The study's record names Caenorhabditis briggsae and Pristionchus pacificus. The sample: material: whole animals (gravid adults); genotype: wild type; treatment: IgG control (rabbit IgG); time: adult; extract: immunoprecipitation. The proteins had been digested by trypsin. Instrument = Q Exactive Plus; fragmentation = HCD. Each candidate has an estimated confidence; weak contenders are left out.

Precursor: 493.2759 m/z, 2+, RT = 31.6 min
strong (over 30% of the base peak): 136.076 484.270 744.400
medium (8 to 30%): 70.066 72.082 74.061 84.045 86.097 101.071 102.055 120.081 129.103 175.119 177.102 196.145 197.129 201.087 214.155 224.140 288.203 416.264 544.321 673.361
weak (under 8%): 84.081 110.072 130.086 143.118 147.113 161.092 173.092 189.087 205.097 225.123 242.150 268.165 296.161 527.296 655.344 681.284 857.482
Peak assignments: y1 (175.119), y2 (288.203), y3 (416.264), y4 (544.321), y5 (673.361), y6 (744.400), y7 (857.482), b2 (242.150), y4-NH3 (527.296), b2-H2O (224.140), b2-NH3 (225.123), b3-NH3 (296.161), a1 (101.071), a2 (214.155), prec-H2O²⁺ (484.270), AE-CO internal (173.092), AE internal (201.087), Imm-E-H2O (84.045), Imm-L/I (86.097), Imm-E (102.055)
Rank 1: QLAEQQIR
Match confidence: confident, 99%
Mods: none; Chemical formula: C41H72N14O14; Monoisotopic mass: 984.5352 Da; Precursor mass error: +2.0 ppm; Cleavages seen: 7 of 7; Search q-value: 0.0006; Protein: MICOS complex subunit MIC60 (WBGene00099172, A0A8R1U8J0); Protein positions: 489-496; Species: Pristionchus pacificus; Observed mass: 984.537 Da